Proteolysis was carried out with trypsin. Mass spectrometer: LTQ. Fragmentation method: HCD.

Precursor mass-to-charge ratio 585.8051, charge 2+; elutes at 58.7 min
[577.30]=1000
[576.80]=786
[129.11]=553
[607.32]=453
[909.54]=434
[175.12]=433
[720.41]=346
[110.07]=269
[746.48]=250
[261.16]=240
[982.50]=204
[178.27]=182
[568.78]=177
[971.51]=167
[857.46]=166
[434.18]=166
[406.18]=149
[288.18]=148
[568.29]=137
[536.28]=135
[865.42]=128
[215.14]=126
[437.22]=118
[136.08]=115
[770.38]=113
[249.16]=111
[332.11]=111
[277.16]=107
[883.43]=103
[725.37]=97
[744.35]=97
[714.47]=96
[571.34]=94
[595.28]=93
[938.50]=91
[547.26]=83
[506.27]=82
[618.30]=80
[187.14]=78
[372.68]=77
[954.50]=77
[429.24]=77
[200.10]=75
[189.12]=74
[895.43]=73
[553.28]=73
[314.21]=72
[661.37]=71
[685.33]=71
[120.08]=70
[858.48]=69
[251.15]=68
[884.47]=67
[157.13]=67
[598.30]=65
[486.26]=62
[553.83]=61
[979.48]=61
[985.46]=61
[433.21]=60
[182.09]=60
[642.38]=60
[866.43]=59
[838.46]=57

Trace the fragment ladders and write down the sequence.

The precursor at m/z 585.8051, charge 2+, has a neutral mass of 1169.596 Da.

y series, reading in from the C-terminus, initial value water plus a proton (19.018):
y1 175.12: +156.10 = R
y3 437.22: +262.10 = a gap that fits D + F, or M + M (order open)
y4 536.28: +99.06 = V
y5 607.32: +71.04 = A
y6 720.41: +113.09 = L/I
y7 857.46: +137.05 = H
y8 971.51: +114.05 = N
Last y ion to MH+: 199.09 = a gap that fits A + Q (order open)

Partial sequence: [199.09 Da]NHLAV[262.10 Da]R. Any L could be I.

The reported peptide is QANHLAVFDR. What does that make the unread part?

199.09 = QA (calculated 199.096)
262.10 = FD (calculated 262.095)
Peptide mass: 1169.594 Da (calculated).

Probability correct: 99%
Annotation: 175.12 (y1), 437.22 (y3), 536.28 (y4), 607.32 (y5), 720.41 (y6), 857.46 (y7), 429.24 (y7++), 971.51 (y8), 486.26 (y8++), 200.10 (b2), 182.09 (b2-H2O), 434.18 (b4-NH3), 547.26 (b5-NH3), 618.30 (b6-NH3), 576.80 (precursor-H2O++), 577.30 (precursor-NH3++), 251.15 (internal-HL), 110.07 (imm(H)), 120.08 (imm(F))